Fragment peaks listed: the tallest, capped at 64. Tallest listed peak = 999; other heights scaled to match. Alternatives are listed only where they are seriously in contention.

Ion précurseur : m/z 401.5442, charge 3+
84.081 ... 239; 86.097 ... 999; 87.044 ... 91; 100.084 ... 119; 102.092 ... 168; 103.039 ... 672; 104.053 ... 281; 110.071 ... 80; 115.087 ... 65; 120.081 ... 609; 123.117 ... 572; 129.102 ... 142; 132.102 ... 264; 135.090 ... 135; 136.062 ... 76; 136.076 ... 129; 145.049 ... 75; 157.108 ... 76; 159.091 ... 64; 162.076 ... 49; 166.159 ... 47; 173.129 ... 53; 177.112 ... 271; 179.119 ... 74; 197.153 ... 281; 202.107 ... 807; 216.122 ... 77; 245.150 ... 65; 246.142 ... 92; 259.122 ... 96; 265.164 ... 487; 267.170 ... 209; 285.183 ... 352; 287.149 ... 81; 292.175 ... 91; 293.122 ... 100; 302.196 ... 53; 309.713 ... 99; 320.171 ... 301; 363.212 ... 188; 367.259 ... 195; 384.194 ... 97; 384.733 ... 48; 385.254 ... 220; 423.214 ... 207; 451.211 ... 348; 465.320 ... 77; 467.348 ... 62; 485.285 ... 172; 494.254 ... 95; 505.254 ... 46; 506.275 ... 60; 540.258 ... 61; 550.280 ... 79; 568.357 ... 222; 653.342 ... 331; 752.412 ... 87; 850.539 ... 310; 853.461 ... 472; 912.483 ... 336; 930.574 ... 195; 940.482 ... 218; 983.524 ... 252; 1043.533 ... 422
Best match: RYMVFRSML
Confidence: 99%
Modified residues: none | Error: +0.6 ppm | Matched intensity: 33% | Protein: ATP-dependent translocase ABCB1 (ABCB1, P08183) | Residues: 789-797 | Species: Homo sapiens | Precursor neutral mass: 1201.611 Da
Labelled peaks:
- 86.097: immonium L/I
- 104.053: immonium M
- 120.081: immonium F
- 132.102: y1
- 136.076: immonium Y
- 292.175: a2
- 320.171: b2
- 423.214: a3
- 451.211: b3
- 506.275: y4
- 550.280: b4
- 653.342: y5
- 752.412: y6
- 912.483: a7
- 940.482: b7

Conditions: organism=Homo sapiens. The peptides went into the measurement without being digested by a protease. Acquired on Q Exactive.